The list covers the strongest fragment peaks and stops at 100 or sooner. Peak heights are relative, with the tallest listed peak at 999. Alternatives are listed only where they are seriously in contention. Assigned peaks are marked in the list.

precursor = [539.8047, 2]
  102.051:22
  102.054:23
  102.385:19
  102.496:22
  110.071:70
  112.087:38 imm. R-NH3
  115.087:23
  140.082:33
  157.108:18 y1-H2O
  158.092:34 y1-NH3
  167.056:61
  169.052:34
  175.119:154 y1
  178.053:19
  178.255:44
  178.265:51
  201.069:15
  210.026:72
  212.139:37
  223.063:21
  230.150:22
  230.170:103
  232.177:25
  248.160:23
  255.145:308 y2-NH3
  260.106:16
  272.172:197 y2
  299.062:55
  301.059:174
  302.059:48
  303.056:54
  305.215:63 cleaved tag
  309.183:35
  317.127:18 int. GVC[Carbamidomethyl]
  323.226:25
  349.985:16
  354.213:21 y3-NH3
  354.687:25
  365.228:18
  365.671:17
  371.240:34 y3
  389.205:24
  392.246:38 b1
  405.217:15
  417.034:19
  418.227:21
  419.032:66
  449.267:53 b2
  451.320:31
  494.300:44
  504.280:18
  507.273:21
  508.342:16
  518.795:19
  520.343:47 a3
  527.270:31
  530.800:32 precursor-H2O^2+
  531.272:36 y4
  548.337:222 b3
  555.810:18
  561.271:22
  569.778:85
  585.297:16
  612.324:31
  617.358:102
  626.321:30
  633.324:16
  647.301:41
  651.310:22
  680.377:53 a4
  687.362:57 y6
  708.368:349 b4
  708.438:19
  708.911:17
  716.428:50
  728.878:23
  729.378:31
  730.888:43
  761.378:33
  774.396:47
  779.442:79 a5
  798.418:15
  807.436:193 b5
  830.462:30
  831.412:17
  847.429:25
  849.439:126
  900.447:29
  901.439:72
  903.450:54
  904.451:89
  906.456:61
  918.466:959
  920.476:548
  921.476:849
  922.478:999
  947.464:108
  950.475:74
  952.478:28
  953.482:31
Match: [TMTpro]-SGVC[Carbamidomethyl]VPR
Est. probability: 0.99
Elemental formula: C39[13C]7H80N12[15N]2O13S; Calculated monoisotopic mass: 1077.5926 Da; Matched intensity: 24%; Backbone bonds with an ion: 6 of 6; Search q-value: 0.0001

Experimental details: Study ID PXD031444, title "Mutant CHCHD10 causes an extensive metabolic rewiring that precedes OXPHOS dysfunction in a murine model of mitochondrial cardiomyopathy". organism=Mus musculus. Sample conditions: material: heart. Cleaved with trypsin. MS/MS on Orbitrap Fusion Lumos, fragmentation by HCD.